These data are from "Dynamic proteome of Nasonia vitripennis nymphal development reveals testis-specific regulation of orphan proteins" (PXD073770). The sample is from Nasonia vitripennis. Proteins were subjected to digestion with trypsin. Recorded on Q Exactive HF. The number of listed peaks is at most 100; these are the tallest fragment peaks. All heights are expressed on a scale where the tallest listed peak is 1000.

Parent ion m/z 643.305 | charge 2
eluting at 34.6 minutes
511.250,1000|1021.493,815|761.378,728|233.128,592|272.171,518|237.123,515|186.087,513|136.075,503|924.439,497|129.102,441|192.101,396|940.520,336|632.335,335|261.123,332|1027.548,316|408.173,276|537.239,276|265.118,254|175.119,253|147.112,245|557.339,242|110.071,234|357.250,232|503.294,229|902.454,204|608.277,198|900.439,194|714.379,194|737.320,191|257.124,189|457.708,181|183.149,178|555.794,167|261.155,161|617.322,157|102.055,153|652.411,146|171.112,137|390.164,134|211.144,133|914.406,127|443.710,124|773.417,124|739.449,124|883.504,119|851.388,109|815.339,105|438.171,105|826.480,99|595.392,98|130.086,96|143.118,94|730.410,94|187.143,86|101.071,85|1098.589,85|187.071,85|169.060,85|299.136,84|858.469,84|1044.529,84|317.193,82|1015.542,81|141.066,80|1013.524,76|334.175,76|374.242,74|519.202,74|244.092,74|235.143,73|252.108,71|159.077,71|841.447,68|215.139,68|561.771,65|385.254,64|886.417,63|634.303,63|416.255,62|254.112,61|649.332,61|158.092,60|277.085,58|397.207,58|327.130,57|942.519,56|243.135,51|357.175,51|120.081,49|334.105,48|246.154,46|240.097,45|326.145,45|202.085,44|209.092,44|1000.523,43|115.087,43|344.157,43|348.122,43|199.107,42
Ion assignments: y1+ (175.119); y2+ (246.154); y3+ (317.193); y5+ (503.294); y6+ (632.335); y7+ (761.378); y8+ (924.439); y9+ (1021.493); y9++ (511.250); y10++ (561.771); b2+ (265.118); y1-NH3+ (158.092); b3-H2O+ (344.157); a2+ (237.123); a3+ (334.175); precursor-H2O++ (634.303); PYE internal (390.164); imm. E (102.055); imm. Y (136.075)
Proposed sequence: YTPYEESVAAR (prob. 99%)
Molecular formula: C57H84N14O20; Calculated mass: 1284.5986 Da; Bond coverage: 9 of 10; Neutral mass: 1284.595 Da
Further peaks fit a co-eluting peptide: HNDAVAEM[Oxidation]GEQIDQLNK, charge 3, m/z 643.30; its peaks: y1+ (147.112); b2+ (252.108); y2+ (261.155); y3+ (374.242); b4+ (438.171); b5+ (537.239); b6+ (608.277); y5+ (617.322); y6+ (730.410); b7+ (737.320); y7+ (858.469); y9+ (1044.529)